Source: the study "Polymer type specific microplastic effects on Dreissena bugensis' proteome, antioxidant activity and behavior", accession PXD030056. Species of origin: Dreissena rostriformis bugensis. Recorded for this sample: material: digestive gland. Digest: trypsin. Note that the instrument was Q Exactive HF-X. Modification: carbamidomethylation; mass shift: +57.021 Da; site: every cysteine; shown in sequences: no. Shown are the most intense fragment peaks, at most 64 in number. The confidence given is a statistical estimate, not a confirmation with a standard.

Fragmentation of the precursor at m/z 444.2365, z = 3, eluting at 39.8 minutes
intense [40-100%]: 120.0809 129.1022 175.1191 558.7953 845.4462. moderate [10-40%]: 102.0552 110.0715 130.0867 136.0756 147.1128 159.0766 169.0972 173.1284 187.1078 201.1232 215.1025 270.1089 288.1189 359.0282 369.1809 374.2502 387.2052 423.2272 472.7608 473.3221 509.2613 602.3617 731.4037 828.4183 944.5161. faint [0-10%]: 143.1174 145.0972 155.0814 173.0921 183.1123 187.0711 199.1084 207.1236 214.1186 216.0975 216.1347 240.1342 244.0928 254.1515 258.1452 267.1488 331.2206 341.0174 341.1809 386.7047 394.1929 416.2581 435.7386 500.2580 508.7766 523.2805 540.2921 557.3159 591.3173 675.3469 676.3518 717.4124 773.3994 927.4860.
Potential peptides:
1) VDATVNEEVAKR - 99%
Modifications: none
Chemical formula: C55H95N17O21
Monoisotopic mass: 1329.6888 Da
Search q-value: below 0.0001
Precursor neutral mass: 1329.688 Da
Order not shown by the fragments: V1-D2, A10-K11
Fragment assignments: 102.06 = immonium E, 175.12 = y(1), 187.11 = a(2), 215.10 = b(2), 258.15 = a(3), 270.11 = internal DAT-H2O, 288.12 = internal DAT, 369.18 = b(4)-H2O, 374.25 = y(3), 423.23 = y(7)++, 472.76 = y(8)++, 473.32 = y(4), 523.28 = y(9)++, 602.36 = y(5), 731.40 = y(6), 828.42 = y(7)-NH3, 845.45 = y(7), 927.49 = y(8)-NH3, 944.52 = y(8)